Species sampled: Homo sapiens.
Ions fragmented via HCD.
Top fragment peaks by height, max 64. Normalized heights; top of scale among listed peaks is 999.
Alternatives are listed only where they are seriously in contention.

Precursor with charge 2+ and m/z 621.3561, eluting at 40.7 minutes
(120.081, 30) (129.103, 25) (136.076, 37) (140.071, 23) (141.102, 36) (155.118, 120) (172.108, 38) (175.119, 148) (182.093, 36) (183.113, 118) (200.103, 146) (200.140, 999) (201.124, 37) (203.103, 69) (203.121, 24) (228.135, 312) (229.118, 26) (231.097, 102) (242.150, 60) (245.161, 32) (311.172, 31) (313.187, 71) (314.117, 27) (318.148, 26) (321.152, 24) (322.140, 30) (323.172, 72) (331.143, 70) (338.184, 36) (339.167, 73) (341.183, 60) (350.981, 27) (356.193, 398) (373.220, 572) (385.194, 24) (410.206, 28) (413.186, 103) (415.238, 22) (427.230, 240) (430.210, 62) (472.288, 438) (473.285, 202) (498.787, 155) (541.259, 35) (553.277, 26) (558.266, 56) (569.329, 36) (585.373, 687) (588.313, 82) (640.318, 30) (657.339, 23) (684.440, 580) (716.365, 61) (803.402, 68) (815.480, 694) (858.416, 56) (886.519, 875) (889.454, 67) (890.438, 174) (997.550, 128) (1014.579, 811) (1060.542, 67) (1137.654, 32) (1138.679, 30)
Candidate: NIQAMVIVPTR
Reliability: very strong, 99%
Monoisotopic mass: 1240.6962 Da
Precursor error: +1.2 ppm
Share of listed intensity explained: 79%
From protein: Probable ATP-dependent RNA helicase DDX6 (DDX6, P26196)
Measured neutral mass: 1240.698 Da
Residues whose order the peaks leave open: N1-I2, P9-T10
Peak identities: y1 +R = 175.12, y3 +PT = 373.22, y4 +V = 472.29, y5 +I = 585.37, y6 +V = 684.44, y7 +M = 815.48, y8 +A = 886.52, y9 +Q = 1014.58, b2 +NI = 228.14, b3 +Q = 356.19, b4 +A = 427.23, b5 +M = 558.27, b6 +V = 657.34, y9-17 = 997.55, y9-18(2+) = 498.79, b3-18 = 338.18, b3-17 = 339.17, b4-17 = 410.21, b6-17 = 640.32, a2 = 200.14, int. QA-28 = 172.11, int. QA = 200.10, int. IQ = 242.15, int. IQA = 313.19, int. QAM = 331.14, int. AMVI = 415.24, int. QAMV = 430.21